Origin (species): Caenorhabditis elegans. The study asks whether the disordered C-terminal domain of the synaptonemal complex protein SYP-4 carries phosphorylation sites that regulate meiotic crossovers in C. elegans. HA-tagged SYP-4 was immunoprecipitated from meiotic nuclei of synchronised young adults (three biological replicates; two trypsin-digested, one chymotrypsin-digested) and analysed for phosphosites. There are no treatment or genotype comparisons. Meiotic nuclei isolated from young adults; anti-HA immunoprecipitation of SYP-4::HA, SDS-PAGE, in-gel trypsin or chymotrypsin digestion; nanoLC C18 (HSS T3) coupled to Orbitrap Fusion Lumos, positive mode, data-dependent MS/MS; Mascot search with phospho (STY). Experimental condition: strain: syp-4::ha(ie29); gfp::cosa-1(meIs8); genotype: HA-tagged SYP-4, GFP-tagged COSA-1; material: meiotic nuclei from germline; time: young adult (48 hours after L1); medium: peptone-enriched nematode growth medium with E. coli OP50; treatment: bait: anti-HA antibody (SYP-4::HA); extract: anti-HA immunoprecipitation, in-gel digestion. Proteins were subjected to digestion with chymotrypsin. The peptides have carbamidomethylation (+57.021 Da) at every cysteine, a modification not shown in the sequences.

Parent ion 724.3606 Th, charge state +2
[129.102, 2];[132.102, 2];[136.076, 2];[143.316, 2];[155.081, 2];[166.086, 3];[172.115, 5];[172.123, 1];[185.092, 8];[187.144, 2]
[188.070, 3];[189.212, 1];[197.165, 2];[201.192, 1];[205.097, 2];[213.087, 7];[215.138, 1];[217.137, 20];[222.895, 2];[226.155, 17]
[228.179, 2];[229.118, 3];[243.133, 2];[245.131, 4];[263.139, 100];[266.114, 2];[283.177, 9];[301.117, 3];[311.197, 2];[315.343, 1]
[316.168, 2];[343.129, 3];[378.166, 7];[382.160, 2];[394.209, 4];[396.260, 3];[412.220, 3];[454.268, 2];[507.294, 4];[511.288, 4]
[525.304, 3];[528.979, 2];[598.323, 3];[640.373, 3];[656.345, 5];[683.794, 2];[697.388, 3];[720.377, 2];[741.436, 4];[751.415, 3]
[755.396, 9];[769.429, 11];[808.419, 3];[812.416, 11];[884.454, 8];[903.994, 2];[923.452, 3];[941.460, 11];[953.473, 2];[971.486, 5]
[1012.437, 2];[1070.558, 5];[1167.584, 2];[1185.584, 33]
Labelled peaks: {"166.09": "y1", "263.14": "y2", "378.17": "y3", "245.13": "b2", "656.35": "b6", "769.43": "b7", "884.45": "b8", "971.49": "b9", "1070.56": "b10", "1185.58": "b11", "751.42": "b7-H2O", "953.47": "b9-H2O", "1167.58": "b11-H2O", "217.14": "a2", "741.44": "a7", "155.08": "int. GP", "185.09": "int. DP-CO", "213.09": "int. DP", "215.14": "int. IE-CO", "226.16": "int. PK", "229.12": "int. ID", "243.13": "int. IE", "283.18": "int. GPK", "396.26": "int. GPKI", "412.22": "int. EGPK", "454.27": "int. PKID"}
Candidate: MIEGPKIDSVDPF
Conf.: 99%
PTMs: none | Chemical formula: C65H102N14O21S | Calculated monoisotopic mass: 1446.7065 Da | Share of listed intensity explained: 70% | Bond coverage: 8 of 12 | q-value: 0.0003 | Organism: Caenorhabditis elegans | Observed mass: 1446.707 Da